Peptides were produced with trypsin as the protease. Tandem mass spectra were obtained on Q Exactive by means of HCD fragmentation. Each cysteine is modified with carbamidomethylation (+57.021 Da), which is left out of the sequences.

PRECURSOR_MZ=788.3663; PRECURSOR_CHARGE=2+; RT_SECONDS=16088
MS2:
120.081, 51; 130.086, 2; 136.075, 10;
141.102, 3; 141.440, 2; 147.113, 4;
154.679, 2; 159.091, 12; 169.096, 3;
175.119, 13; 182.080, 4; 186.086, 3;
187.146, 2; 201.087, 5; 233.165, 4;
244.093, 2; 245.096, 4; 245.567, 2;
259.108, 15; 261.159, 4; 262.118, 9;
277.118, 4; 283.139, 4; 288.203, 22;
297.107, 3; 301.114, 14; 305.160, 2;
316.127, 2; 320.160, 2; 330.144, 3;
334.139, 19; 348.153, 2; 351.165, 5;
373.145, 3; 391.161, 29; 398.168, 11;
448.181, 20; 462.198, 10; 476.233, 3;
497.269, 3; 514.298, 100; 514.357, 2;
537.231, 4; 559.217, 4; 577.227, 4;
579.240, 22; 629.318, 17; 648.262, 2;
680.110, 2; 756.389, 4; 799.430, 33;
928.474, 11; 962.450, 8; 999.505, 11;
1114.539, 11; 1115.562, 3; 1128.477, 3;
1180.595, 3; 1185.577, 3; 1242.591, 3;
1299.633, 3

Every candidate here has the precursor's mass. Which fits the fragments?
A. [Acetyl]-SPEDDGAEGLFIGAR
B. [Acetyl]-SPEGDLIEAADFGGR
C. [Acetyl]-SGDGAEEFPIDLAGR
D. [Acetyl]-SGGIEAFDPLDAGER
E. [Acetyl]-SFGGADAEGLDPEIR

E, which is [Acetyl]-SFGGADAEGLDPEIR.

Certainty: 0.99
Ions assigned: 120.081: Imm-F; 175.119: y1; 186.086: int(GGA); 201.087: int(AE); 244.093: int(GAD); 259.108: b2-18; 262.118: int(FGG); 277.118: b2; 288.203: y2; 301.114: int(GGAD); 316.127: b3-18; 334.139: b3; 391.161: b4; 462.198: b5; 497.269: y4-17; 514.298: y4; 559.217: b6-18; 577.227: b6; 629.318: y5; 648.262: b7; 799.430: y7; 928.474: y8; 999.505: y9; 1114.539: y10; 1185.577: y11; 1242.591: y12